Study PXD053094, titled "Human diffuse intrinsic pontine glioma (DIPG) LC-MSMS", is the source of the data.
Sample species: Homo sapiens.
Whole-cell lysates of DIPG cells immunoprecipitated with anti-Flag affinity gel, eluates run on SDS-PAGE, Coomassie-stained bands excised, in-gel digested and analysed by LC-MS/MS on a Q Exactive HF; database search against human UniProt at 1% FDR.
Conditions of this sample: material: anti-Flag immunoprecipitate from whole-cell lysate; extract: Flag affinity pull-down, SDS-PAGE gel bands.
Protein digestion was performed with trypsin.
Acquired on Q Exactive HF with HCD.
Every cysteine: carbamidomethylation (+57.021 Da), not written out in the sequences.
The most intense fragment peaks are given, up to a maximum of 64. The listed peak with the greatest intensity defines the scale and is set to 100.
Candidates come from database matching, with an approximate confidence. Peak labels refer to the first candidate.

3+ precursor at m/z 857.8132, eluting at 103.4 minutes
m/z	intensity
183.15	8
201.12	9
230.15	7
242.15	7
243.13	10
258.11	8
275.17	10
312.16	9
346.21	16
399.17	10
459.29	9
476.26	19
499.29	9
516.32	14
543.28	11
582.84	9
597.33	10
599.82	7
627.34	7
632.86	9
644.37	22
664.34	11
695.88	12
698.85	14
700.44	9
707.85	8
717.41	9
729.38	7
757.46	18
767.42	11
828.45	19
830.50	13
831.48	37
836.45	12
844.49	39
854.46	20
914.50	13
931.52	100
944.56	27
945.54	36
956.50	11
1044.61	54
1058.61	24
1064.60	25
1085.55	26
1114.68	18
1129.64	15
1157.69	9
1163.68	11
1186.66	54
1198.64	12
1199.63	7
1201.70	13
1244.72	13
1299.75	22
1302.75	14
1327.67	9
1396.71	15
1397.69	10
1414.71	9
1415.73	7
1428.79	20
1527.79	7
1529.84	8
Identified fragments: y_4 = 516.32, y_5 = 644.37, y_6 = 757.46, y_7 = 844.49, y_8 = 931.52, y_9 = 1044.61, y_10 = 1157.69, y_11 = 1244.72, b_2 = 230.15, b_6 = 729.38, b_7 = 828.45, b_8 = 956.50, b_9 = 1085.55, b_9++ = 543.28, b_10 = 1198.64, b_10++ = 599.82, b_11 = 1327.67, b_11++ = 664.34, b_12 = 1414.71, b_12++ = 707.85, b_13 = 1527.79, y_4-NH3 = 499.29, y_5-NH3 = 627.34, b_12-H2O = 1396.71, b_12-H2O++ = 698.85, internal SL = 201.12, internal LQ = 242.15, internal LE = 243.13, internal EQ = 258.11
Interpretation: TKLEEQVQELESLISSLQQQLK
Match probability: 90%
Monoisotopic mass: 2570.3803 Da
Error: +14.6 ppm
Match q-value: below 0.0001
Protein: A-kinase anchor protein 9 (AKAP9, Q99996)
Precursor neutral mass: 2570.418 Da